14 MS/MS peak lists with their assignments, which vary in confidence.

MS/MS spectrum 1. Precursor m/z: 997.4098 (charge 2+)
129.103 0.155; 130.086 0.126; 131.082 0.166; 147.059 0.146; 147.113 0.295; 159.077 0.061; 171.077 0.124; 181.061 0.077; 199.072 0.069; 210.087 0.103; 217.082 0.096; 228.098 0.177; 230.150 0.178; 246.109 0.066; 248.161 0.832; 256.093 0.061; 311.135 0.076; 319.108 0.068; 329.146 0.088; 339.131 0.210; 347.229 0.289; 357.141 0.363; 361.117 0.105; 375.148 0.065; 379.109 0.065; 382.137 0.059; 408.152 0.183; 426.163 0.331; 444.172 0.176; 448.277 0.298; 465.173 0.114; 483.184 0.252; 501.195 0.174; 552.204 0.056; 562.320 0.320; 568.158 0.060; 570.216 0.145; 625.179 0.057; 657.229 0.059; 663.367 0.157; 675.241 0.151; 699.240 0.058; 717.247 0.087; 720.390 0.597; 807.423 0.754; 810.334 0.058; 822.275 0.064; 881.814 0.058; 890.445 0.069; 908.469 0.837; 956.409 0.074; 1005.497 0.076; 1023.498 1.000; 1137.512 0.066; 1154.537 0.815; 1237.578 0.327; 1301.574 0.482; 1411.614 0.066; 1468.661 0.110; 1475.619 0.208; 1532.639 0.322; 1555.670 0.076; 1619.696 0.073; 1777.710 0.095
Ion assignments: y10 at 1023.498, y9 at 908.469, y2 at 248.161, y11 at 1154.537, y8 at 807.423, y7 at 720.390, y12 at 1301.574, b4-H2O at 357.141, y12-CH4SO at 1237.578, y14 at 1532.639, y5 at 562.320, y4 at 448.277, y1 at 147.113, y3 at 347.229, y13 at 1475.619, y2-H2O at 230.150, b5-H2O at 444.172, b6-H2O at 501.195, int(GT-CO) at 131.082, y6 at 663.367, y1-H2O at 129.103, b7-H2O at 675.241, y1-NH3 at 130.086, b2 at 217.082, y15-CH4SO at 1555.670, b2-H2O at 199.072, int(SGC(+71.04)) at 319.108, a3 at 246.109, y11-NH3 at 1137.512, y13-CH4SO at 1411.614, int(GC(+71.04)M(+15.99)) at 379.109, b4 at 375.148, b8-H2O at 822.275, int(GT) at 159.077, b3-H2O at 256.093, int(C(+71.04)M(+15.99)MD) at 568.158, y15^2 at 810.334
Leading candidate: ESGTSGC(+71.04)M(+15.99)MDTSGTNTVTK
Chance of being right: 90%
Chemical formula: C75H128N22O35S3
Calculated mass: 1992.8075 Da
Intensity explained: 76%
Protein's organism: Trypanosoma brucei
Order not fixed by the main ion series: E1-S2, G3-T4

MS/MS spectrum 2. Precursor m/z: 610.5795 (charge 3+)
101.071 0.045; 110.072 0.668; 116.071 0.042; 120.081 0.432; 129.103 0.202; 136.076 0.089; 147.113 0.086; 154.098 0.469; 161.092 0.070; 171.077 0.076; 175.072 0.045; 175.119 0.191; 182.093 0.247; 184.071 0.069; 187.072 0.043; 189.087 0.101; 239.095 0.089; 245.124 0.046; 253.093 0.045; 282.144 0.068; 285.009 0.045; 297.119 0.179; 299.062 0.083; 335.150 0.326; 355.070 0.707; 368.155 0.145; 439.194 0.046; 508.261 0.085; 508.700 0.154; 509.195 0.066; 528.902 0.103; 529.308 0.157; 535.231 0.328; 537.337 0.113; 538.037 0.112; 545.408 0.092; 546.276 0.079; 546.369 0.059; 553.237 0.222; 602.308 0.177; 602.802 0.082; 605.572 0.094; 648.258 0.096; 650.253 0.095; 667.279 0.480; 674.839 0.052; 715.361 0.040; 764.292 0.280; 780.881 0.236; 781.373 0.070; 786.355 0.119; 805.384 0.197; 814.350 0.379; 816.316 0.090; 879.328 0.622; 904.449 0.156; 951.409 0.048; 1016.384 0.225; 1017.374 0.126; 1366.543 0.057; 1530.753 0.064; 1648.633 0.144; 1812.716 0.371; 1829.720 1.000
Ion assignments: p at 1829.720, immonium H at 110.072, y7 at 879.328, b7 at 667.279, immonium F at 120.081, b8 at 814.350, y4 at 535.231, y2 at 335.150, y6 at 764.292, b2-H2O at 182.093, y8 at 1016.384, b6 at 553.237, y1 at 175.119, b3 at 297.119, y8^2 at 508.700, b4 at 368.155, a8 at 786.355, b12^2 at 648.258, y5 at 650.253, b13 at 1366.543, b9 at 951.409, b5 at 439.194, a1 at 101.071, int(HD) at 253.093, int(DA) at 187.072
Leading candidate: QAD(-18.01)AANNFHDNDAEC(+57.02)R
Chance of being right: 65%
Next best: another sequence or form (35%)

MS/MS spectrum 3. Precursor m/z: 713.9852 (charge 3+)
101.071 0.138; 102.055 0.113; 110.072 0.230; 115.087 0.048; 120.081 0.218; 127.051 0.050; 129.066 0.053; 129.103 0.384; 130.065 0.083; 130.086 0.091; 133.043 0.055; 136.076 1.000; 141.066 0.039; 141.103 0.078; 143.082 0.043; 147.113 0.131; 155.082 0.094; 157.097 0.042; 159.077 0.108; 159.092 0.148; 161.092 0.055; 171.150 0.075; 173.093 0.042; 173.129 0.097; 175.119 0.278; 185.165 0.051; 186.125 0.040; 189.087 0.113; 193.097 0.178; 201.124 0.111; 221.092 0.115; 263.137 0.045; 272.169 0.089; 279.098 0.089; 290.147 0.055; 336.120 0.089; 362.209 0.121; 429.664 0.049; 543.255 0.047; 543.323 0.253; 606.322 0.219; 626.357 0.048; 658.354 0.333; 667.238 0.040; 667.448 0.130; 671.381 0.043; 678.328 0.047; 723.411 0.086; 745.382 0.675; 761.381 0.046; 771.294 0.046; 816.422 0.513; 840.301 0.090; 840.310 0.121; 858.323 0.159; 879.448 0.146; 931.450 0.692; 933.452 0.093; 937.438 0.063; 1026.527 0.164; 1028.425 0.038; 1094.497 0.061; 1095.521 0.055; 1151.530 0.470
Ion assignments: immonium Y at 136.076, y9 at 931.450, y7 at 745.382, y8 at 816.422, y11 at 1151.530, y6 at 658.354, y1 at 175.119, y5 at 543.323, int(GY-CO) at 193.097, b10-H2O at 858.323, a1 at 101.071, int(GY) at 221.092, int(SL) at 201.124, int(GT) at 159.077, int(SL-CO) at 173.129, y5^2 at 272.169, int(YD) at 279.098, int(GYD) at 336.120, y10 at 1094.497, int(AG) at 129.066, b9-H2O at 771.294, int(GT-H2O) at 141.066, b12-H2O at 1028.425
Leading candidate: QAGDDGTGSSLGYDASS(+27.99)PASLR
Chance of being right: 40%
Next best: another sequence or form (60%)

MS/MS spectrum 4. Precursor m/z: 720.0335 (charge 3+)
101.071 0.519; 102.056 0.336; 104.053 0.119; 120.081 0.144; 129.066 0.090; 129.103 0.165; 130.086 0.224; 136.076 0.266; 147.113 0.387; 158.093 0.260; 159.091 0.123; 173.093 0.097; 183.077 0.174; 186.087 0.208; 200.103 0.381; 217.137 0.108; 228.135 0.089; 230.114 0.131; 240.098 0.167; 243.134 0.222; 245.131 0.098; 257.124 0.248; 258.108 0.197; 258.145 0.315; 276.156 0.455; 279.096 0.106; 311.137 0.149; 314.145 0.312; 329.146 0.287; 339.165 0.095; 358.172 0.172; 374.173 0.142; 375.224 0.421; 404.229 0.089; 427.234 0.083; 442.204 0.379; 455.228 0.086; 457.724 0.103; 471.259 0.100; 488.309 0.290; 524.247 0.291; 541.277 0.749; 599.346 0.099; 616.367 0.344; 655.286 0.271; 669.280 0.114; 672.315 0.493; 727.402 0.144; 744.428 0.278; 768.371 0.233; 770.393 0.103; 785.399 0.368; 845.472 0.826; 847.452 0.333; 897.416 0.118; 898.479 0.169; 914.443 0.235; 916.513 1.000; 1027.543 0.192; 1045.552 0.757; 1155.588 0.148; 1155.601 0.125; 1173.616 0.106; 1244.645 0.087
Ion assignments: y8 at 916.513, y7 at 845.472, y9 at 1045.552, b5 at 541.277, immonium Q at 101.071, b6 at 672.315, y2 at 276.156, y3 at 375.224, y1 at 147.113, int(AQ) at 200.103, b4 at 442.204, b7 at 785.399, y5 at 616.367, immonium E at 102.056, y2-H2O at 258.145, b3 at 314.145, b5-NH3 at 524.247, y4 at 488.309, int(Q(+0.98)AQ) at 329.146, y6 at 744.428, b6-NH3 at 655.286, a2 at 158.093, int(QQ) at 257.124, b8 at 914.443, b7-NH3 at 768.371, y1-NH3 at 130.086, int(LQ(+0.98)) at 243.134, b2 at 186.087, int(QE) at 258.108, y9-H2O at 1027.543, int(TQQ) at 358.172, int(QE-H2O) at 240.098, y1-H2O at 129.103, y6-NH3 at 727.402, int(MLQ(+0.98)) at 374.173, int(TQ) at 230.114, y10-H2O at 1155.601, immonium M at 104.053, b8-NH3 at 897.416, int(ML-CO) at 217.137, y10 at 1173.616, int(TQQL) at 471.259, y5-NH3 at 599.346, int(ML) at 245.131, int(AT) at 173.093, int(QV) at 228.135, y11 at 1244.645, int(AQQV) at 427.234
Leading candidate: NAQQVMLQ(+0.98)AQEATQQLVEK
Chance of being right: 98%
Chemical formula: C90H152N26O33S
Calculated mass: 2157.0736 Da
Intensity explained: 86%
Protein's organism: Trypanosoma brucei
Order not fixed by the main ion series: N1-A2

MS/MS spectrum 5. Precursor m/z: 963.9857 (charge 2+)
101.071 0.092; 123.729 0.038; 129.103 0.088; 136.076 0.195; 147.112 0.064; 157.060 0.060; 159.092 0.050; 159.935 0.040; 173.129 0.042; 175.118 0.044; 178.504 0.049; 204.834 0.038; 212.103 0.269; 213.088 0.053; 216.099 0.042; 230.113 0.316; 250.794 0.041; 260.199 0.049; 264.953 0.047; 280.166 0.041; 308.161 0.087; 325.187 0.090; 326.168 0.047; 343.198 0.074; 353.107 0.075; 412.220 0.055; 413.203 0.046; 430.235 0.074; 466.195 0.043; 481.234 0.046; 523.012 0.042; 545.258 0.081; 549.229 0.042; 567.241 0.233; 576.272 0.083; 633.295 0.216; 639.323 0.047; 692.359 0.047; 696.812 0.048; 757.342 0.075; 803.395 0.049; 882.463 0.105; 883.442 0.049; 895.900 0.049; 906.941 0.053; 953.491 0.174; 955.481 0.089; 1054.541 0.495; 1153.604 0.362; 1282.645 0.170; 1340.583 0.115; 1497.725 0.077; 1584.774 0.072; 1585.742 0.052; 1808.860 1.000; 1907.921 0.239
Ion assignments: y10 at 1054.541, y11 at 1153.604, b2 at 230.113, b2-H2O at 212.103, immonium Y at 136.076, y9 at 953.491, y12 at 1282.645, y8 at 882.463, a1 at 101.071, b3-H2O at 325.187, p-NH3^2 at 955.481, y1-H2O at 129.103, y14 at 1497.725, b7-NH3 at 757.342, b4 at 430.235, b3 at 343.198, y15 at 1584.774, y1 at 147.112, b4-H2O at 412.220, b2-NH3 at 213.088, y2 at 260.199, b3-NH3 at 326.168, y6-H2O at 692.359, b4-NH3 at 413.203, int(SQ) at 216.099
Leading candidate: QTLSSQEVTATATAS(+27.99)YLK
Chance of being right: 45%
Next best: QTLSSQEVTATAT(+27.99)ASYLK (30%); QTLSSQEVTAT(+27.99)ATASYLK (10%)
Protein's organism: Trypanosoma brucei

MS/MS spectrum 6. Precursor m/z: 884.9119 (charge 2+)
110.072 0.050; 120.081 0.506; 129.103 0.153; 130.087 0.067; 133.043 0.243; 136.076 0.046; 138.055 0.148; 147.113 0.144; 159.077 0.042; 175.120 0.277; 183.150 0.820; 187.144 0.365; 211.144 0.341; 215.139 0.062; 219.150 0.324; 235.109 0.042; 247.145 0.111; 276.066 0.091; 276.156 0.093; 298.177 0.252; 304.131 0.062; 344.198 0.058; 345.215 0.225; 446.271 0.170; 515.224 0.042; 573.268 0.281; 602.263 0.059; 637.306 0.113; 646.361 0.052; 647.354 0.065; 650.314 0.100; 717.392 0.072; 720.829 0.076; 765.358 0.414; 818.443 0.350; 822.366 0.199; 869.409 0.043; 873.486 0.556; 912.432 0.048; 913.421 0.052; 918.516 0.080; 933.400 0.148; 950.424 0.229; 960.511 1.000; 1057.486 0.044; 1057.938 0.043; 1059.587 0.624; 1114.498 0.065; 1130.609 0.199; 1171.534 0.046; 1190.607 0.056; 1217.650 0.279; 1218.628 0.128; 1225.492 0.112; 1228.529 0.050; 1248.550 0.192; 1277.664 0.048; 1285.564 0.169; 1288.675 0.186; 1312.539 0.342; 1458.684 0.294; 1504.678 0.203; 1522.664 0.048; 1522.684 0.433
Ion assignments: immonium F at 120.081, y13 at 1522.684, y6 at 765.358, y11 at 1312.539, a2 at 219.150, y13-CH4SO at 1458.684, int(PISGW(+31.99)) at 573.268, int(PIS) at 298.177, y8 at 950.424, y13-H2O at 1504.678, y7 at 822.366, y11-CH4SO at 1248.550, y1-H2O at 129.103, y8-NH3 at 933.400, y1 at 147.113, y10 at 1225.492, b2 at 247.145, y5 at 650.314, y2 at 276.156, y1-NH3 at 130.087, b3 at 344.198
Leading candidate: FVPISGW(+31.99)QGDNM(+15.99)IEK
Chance of being right: 85%
Next best: another sequence or form (15%)
Chemical formula: C78H117N19O26S
Calculated mass: 1767.8138 Da
Intensity explained: 38%
Order not fixed by the main ion series: F1-V2, G6-W7, N11-I13

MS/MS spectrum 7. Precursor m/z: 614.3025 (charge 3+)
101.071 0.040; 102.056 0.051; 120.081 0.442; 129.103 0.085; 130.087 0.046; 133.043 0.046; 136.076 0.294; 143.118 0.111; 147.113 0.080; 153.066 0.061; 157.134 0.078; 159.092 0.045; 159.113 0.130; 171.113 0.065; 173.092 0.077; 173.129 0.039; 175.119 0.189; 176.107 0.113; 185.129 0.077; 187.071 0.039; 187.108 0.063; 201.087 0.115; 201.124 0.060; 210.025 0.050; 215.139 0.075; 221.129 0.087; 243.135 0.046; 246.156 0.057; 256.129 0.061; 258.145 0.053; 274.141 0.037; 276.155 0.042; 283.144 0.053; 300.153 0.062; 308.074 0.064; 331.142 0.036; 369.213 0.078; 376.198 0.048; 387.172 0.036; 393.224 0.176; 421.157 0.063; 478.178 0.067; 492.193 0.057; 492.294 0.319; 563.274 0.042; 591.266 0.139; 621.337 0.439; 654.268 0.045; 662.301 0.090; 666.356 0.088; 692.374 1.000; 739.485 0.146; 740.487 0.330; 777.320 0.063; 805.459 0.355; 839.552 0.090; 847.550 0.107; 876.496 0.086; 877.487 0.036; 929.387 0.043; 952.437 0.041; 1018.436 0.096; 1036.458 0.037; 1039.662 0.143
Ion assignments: y6 at 692.374, immonium F at 120.081, y5 at 621.337, y7 at 805.459, y4 at 492.294, y1 at 175.119, y3 at 393.224, b5 at 591.266, int(AE) at 201.087, a2 at 143.118, b10-H2O at 1018.436, b6 at 662.301, y8 at 876.496, int(IA-CO) at 157.134, int(TA) at 173.092, int(IA) at 185.129, b4 at 478.178, b2 at 171.113, int(C(+57.02)M(+15.99)) at 308.074, b7 at 777.320, int(C(+57.02)M(+15.99)I) at 421.157, int(C(+57.02)M(+15.99)IA) at 492.193, y2 at 246.156, immonium E at 102.056, y3-NH3 at 376.198, immonium C(cam) at 133.043, int(AN(+0.98)) at 187.071, b3 at 331.142
Leading candidate: AVC(+57.02)M(+15.99)IAN(+0.98)STAIAEVFAR
Chance of being right: 98%
Chemical formula: C78H129N21O26S2
Calculated mass: 1839.8859 Da
Intensity explained: 61%
Protein's organism: Trypanosoma brucei
Order not fixed by the main ion series: A1-V2, S8-T9

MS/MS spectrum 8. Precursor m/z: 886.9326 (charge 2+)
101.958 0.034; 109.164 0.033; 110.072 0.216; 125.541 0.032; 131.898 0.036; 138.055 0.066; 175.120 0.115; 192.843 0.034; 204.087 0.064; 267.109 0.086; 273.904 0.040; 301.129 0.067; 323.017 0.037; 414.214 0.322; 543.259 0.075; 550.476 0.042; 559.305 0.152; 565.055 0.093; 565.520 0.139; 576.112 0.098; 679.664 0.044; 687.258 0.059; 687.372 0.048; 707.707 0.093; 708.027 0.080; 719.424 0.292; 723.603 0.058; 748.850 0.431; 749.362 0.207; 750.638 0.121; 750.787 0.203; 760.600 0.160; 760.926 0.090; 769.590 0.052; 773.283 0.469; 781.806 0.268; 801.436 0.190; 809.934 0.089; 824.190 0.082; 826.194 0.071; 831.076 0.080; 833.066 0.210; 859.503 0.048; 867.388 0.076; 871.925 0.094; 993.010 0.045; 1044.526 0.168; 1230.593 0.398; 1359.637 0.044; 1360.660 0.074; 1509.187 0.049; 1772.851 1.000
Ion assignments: p at 1772.851, y12^2 at 748.850, y10 at 1230.593, b3 at 414.214, immonium H at 110.072, y7 at 801.436, y9 at 1044.526, y4 at 559.305, y1 at 175.120, b4 at 543.259, y11 at 1359.637
Leading candidate: IYHEWNEGGKPC(+71.04)LR
Chance of being right: 70%
Next best: another sequence or form (30%)

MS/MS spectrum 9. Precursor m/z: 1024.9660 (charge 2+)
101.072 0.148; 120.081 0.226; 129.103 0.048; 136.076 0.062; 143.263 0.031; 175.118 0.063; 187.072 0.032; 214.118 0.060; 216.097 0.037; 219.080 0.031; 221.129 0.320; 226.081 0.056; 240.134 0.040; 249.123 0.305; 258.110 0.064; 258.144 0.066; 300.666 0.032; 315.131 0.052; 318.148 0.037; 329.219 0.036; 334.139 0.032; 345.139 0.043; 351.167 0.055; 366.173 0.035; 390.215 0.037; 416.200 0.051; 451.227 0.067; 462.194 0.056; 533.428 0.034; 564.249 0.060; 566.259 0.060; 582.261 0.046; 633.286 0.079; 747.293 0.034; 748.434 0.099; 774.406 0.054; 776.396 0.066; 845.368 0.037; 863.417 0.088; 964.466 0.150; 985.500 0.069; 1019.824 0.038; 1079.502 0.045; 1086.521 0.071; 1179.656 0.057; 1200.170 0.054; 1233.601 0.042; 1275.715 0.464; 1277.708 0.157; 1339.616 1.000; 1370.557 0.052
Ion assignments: y11 at 1339.616, a2 at 221.129, b2 at 249.123, immonium F at 120.081, y8 at 964.466, immonium Q at 101.072, y7 at 863.417, y3 at 451.227, y6 at 776.396, int(EQ) at 258.110, y1 at 175.118, immonium Y at 136.076, b5-H2O at 564.249, y4 at 566.259, int(GEQ) at 315.131, b5 at 582.261, y9 at 1079.502, int(FGE) at 334.139, int(GE) at 187.072
Leading candidate: TFFGEQPYDTSPIDFT(+27.99)R
Chance of being right: 90%
Chemical formula: C94H129N21O31
Calculated mass: 2047.9163 Da
Intensity explained: 58%
Protein's organism: Trypanosoma brucei
Order not fixed by the main ion series: T1-F2, F3-E5, P7-Y8, P12-I13, F15-T16

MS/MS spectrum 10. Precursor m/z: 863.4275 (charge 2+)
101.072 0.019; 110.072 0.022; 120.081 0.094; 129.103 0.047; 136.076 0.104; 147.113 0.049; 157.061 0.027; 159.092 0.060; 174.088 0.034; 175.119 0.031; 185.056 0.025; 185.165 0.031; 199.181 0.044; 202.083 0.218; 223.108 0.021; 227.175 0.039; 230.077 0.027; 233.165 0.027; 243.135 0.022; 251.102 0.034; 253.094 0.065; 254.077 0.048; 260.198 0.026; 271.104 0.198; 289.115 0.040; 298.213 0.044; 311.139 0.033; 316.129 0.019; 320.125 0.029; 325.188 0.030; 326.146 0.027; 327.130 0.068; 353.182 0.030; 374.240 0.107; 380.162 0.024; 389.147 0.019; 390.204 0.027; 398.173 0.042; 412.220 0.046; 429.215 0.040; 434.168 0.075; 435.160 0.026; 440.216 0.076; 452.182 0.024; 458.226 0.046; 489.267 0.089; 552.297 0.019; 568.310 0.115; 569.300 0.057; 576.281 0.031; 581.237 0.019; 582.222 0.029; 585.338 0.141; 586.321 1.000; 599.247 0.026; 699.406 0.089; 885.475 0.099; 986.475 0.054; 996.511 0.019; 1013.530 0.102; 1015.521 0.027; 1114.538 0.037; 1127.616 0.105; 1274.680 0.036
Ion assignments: y5 at 586.321, b2 at 202.083, b3-H2O at 271.104, y3 at 374.240, y9 at 1127.616, immonium Y at 136.076, immonium F at 120.081, y6 at 699.406, y4 at 489.267, int(IPN(+0.98)N) at 440.216, b4-H2O at 434.168, int(PN(+0.98)N) at 327.130, immonium W at 159.092, y1 at 147.113, y1-H2O at 129.103, int(SYF) at 398.173, b3 at 289.115, int(IEW) at 429.215, y10 at 1274.680, a2 at 174.088, int(SY) at 251.102, int(YF) at 311.139, int(FIEW) at 576.281, b5-NH3 at 582.222, int(FIE) at 390.204, int(N(+0.98)N) at 230.077, b5 at 599.247, y2 at 260.198, b2-NH3 at 185.056, int(SYF-H2O) at 380.162, b4 at 452.182, int(IE) at 243.135, int(SY-CO) at 223.108, int(EW) at 316.129, y8-H2O at 996.511, b5-H2O at 581.237
Leading candidate: NSSYFIEWIPN(+0.98)NIK
Chance of being right: 95%
Chemical formula: C81H116N18O24
Calculated mass: 1724.8410 Da
Intensity explained: 70%
Protein's organism: Trypanosoma brucei
Order not fixed by the main ion series: N1-S2, I6-W8

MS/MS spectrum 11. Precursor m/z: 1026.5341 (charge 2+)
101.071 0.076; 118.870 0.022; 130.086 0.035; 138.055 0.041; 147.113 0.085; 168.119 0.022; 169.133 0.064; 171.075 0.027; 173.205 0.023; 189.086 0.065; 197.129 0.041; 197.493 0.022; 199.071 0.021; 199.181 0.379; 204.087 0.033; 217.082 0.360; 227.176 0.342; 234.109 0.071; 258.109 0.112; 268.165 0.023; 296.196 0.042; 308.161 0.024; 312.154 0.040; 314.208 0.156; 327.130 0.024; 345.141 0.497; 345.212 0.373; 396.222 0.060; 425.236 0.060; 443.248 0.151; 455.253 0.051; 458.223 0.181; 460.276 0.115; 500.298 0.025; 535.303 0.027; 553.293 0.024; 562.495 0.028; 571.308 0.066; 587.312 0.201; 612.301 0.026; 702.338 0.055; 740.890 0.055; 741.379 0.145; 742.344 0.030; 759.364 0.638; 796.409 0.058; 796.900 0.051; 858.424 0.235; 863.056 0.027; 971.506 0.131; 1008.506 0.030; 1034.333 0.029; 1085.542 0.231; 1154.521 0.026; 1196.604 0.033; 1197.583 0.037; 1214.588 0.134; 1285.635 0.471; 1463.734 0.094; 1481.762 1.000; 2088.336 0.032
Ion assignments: y14 at 1481.762, y7 at 759.364, int(SEQ) at 345.141, y12 at 1285.635, a2 at 199.181, y3 at 345.212, int(SE) at 217.082, b2 at 227.176, y8 at 858.424, y10 at 1085.542, y5 at 587.312, int(ISEQ) at 458.223, b3 at 314.208, b4 at 443.248, y14^2 at 741.379, y11 at 1214.588, y9 at 971.506, int(EQ) at 258.109, y14-H2O at 1463.734, y1 at 147.113, immonium Q at 101.071, b5 at 571.308, int(SE-CO) at 189.086, int(PV-CO) at 169.133, b4-H2O at 425.236, int(QPVA) at 396.222, y15-H2O^2 at 796.409, y6 at 702.338, y4-H2O at 455.253, y15-NH3^2 at 796.900, b3-H2O at 296.196, int(PV) at 197.129, y11-NH3 at 1197.583, y1-NH3 at 130.086, y11-H2O at 1196.604, y7-NH3 at 742.344, int(SEQ-H2O) at 327.130, b5-H2O at 553.293, int(PVA) at 268.165, int(SE-H2O) at 199.071
Leading candidate: LISEQPVAQ(+0.98)NLVGDNQPTK
Chance of being right: 85%
Next best: LISEQPVAQN(+0.98)LVGDNQPTK (15%)
Chemical formula: C88H146N24O32
Calculated mass: 2051.0535 Da
Intensity explained: 90%
Protein's organism: Trypanosoma brucei
Order not fixed by the main ion series: P6-V7, N15-Q16, P17-T18

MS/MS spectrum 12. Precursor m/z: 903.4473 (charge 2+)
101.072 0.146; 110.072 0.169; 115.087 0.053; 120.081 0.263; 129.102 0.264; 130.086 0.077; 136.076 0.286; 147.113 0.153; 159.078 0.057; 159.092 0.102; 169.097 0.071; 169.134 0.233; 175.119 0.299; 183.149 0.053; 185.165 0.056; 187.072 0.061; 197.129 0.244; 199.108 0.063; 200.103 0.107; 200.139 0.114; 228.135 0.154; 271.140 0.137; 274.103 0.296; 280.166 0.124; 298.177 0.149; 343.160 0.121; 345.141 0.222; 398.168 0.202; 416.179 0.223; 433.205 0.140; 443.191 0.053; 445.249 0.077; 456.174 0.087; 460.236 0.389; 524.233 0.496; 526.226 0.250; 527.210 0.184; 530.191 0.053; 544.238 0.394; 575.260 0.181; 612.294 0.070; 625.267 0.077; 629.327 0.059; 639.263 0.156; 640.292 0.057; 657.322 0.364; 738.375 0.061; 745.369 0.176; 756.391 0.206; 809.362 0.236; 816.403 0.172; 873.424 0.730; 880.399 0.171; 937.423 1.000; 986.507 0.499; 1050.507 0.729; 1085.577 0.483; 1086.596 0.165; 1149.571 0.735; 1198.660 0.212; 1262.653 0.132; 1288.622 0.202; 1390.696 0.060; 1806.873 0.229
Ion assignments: y9 at 937.423, y11 at 1149.571, y9-CH4SO at 873.424, y10 at 1050.507, y10-CH4SO at 986.507, y4 at 524.233, y11-CH4SO at 1085.577, b6 at 544.238, y4-CH4SO at 460.236, b7 at 657.322, y1 at 175.119, b3 at 274.103, b6-H2O at 526.226, y7 at 809.362, b5 at 416.179, b4 at 345.141, y12-CH4SO at 1198.660, b8 at 756.391, b5-H2O at 398.168, b6-NH3 at 527.210, y5-CH4SO at 575.260, y7-CH4SO at 745.369, y8-CH4SO at 816.403, y8 at 880.399, y5 at 639.263, immonium Q at 101.072, int(AAQ) at 271.140, y12 at 1262.653, int(AQ) at 200.103, int(DA) at 187.072, b8-H2O at 738.375, a7 at 629.327, b7-NH3 at 640.292, b2 at 159.078
Leading candidate: TGDAAQIVIGAGIN(+0.98)MAM(+15.99)R
Chance of being right: 60%
Next best: TGDAAQIVIGAGIN(+0.98)M(+15.99)AMR (35%)
Protein's organism: Escherichia coli

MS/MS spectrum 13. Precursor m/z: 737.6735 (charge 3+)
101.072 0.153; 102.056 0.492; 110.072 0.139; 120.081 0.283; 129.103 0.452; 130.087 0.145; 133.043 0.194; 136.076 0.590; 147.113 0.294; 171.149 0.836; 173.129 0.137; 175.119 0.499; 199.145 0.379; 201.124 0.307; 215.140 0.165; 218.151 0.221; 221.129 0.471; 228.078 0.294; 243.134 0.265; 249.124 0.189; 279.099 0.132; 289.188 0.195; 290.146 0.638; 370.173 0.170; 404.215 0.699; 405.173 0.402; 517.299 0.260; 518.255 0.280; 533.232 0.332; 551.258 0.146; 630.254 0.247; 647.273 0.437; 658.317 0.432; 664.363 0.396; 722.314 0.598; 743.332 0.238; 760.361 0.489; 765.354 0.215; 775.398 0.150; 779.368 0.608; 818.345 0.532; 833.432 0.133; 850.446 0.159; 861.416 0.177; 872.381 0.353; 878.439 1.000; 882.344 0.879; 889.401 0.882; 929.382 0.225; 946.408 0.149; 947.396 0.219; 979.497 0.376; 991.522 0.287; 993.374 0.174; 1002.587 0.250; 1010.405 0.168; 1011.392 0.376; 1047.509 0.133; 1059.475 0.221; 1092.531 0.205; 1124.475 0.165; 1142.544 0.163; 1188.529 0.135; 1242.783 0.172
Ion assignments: y7 at 882.344, a2 at 171.149, y2 at 290.146, y6 at 722.314, immonium Y at 136.076, y7-CH4SO at 818.345, y1 at 175.119, immonium E at 102.056, y6-CH4SO at 658.317, y3 at 405.173, b2 at 199.145, y8 at 1011.392, y4 at 518.255, y8-CH4SO at 947.396, immonium C(cam) at 133.043, y8-H2O at 993.374, int(PGTN) at 370.173, y9 at 1124.475
Leading candidate: VVPGTNYNLEIQ(+0.98)C(+57.02)GM(+15.99)IDDR
Chance of being right: 85%
Next best: VVPGTNYN(+0.98)LEIQC(+57.02)GM(+15.99)IDDR (5%); VVPGTN(+0.98)YNLEIQC(+57.02)GM(+15.99)IDDR (5%)
Chemical formula: C92H147N25O34S2
Calculated mass: 2209.9984 Da
Intensity explained: 37%
Protein's organism: Trypanosoma brucei
Order not fixed by the main ion series: P3-E10, G14-M15

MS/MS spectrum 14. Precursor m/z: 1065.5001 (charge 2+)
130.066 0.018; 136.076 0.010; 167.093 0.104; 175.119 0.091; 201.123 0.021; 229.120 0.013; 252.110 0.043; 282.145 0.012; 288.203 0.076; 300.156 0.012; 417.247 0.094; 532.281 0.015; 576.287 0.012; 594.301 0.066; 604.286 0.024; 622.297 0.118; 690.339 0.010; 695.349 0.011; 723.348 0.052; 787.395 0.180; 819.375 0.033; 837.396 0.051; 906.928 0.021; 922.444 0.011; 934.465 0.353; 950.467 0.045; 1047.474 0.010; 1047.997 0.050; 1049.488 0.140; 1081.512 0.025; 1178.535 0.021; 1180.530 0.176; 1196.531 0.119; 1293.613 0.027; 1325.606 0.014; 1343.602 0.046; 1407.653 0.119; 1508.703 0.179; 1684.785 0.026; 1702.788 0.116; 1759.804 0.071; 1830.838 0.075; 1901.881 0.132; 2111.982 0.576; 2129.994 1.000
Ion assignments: p at 2129.994, y8 at 934.465, y7 at 787.395, y13 at 1508.703, y10 at 1180.530, y9 at 1049.488, y17 at 1901.881, b11 at 1196.531, y12 at 1407.653, b6 at 622.297, y14 at 1702.788, y3 at 417.247, y1 at 175.119, y2 at 288.203, y16 at 1830.838, y15 at 1759.804, a6 at 594.301, b7 at 723.348, b8 at 837.396, b12 at 1343.602, b9 at 950.467, int(GH(+57.02)) at 252.110, b8-H2O at 819.375, y11 at 1293.613, y14-H2O at 1684.785, b10 at 1081.512, b6-H2O at 604.286, b11-H2O at 1178.535, a2 at 201.123, y16-H2O^2 at 906.928, b12-H2O at 1325.606, b2 at 229.120, b3 at 300.156, b3-H2O at 282.145, a7 at 695.349, y6 at 690.339
Leading candidate: EVAAGH(+57.02)TNIMDFPSADEIR
Chance of being right: 90%
Chemical formula: C90H140N26O32S
Calculated mass: 2128.9848 Da
Intensity explained: 82%
Protein's organism: Trypanosoma brucei
Order not fixed by the main ion series: E1-V2, S14-D16

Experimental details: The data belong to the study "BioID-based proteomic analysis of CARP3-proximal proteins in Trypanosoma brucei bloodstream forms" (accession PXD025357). Sample species: Trypanosoma brucei. Proteins were proteolysed with trypsin. Measurements were performed with Q Exactive as the instrument. Fragment m/z values are singly charged equivalents where a charge could be assigned, and as recorded otherwise.